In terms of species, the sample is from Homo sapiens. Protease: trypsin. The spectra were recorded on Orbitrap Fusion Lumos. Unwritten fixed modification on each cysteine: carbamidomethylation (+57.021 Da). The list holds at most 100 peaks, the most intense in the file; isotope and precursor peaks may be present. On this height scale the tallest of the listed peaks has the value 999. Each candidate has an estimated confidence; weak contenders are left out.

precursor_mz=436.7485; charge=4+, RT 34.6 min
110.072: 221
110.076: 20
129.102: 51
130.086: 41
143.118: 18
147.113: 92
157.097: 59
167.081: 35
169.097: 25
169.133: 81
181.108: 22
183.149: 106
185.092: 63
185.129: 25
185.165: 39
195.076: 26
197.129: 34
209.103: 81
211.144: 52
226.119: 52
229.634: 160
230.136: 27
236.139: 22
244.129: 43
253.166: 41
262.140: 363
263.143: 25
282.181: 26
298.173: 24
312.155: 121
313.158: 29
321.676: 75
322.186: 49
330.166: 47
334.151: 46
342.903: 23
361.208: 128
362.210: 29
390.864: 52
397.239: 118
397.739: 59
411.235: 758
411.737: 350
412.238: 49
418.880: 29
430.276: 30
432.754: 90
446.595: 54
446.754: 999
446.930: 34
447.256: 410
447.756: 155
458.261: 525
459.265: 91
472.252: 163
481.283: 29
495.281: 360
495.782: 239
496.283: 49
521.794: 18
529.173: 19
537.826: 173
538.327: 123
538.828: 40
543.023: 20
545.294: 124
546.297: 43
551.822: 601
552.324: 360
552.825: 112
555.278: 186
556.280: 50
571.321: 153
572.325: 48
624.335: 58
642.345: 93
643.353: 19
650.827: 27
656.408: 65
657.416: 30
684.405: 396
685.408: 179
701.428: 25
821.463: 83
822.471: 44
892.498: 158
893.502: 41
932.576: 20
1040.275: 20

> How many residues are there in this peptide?
Peptide length = 16 residues.

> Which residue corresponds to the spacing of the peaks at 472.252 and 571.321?
They sit 99.069 apart, and that matches valine (V) (residue mass 99.068).

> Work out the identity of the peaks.
immonium H = 110.072; y1-H2O = 129.102; y1-NH3 = 130.086; y1 = 147.113; int. PS-CO = 157.097; int. PS-H2O = 167.081; int. AP = 169.097; int. PV-CO = 169.133; y3 2+ = 181.108; int. PL-CO = 183.149; int. PS = 185.092; int. PV = 197.129; int. HA = 209.103; int. PL = 211.144; y4 2+ = 229.634; y4 2+ isotope = 230.136; y2-H2O = 244.129; b2-NH3 = 253.166; y2 = 262.140; y2 isotope = 263.143; int. APL = 282.181; b8 3+ = 298.173; int. PVD = 312.155; int. PVD isotope = 313.158; y6 2+ = 321.676; int. IHA = 322.186; y3 = 361.208; y3 isotope = 362.210; b7 2+ = 411.235; b7 2+ isotope = 411.737; b7 2+ 2nd isotope = 412.238; b8 2+ = 446.754; b8 2+ isotope = 447.256; b8 2+ 2nd isotope = 447.756; y4 = 458.261; y4 isotope = 459.265; b4 = 472.252; b9 2+ = 495.281; b9 2+ isotope = 495.782; b9 2+ 2nd isotope = 496.283; y5 = 545.294; y5 isotope = 546.297; b10 2+ = 551.822; b10 2+ isotope = 552.324; b10 2+ 2nd isotope = 552.825; b5 = 571.321; b5 isotope = 572.325; y6-H2O = 624.335; y6 = 642.345; y6 isotope = 643.353; a6 = 656.408; a6 isotope = 657.416; b6 = 684.405; b6 isotope = 685.408; b7 = 821.463; b7 isotope = 822.471; b8 = 892.498; b8 isotope = 893.502

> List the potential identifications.
LRSDVIHAPLPSPVDK (0.99)

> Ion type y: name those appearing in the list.
y1, y2, y3, y4, y5 and y6.

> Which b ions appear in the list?
b4, b5, b6, b7, b8, b9 and b10.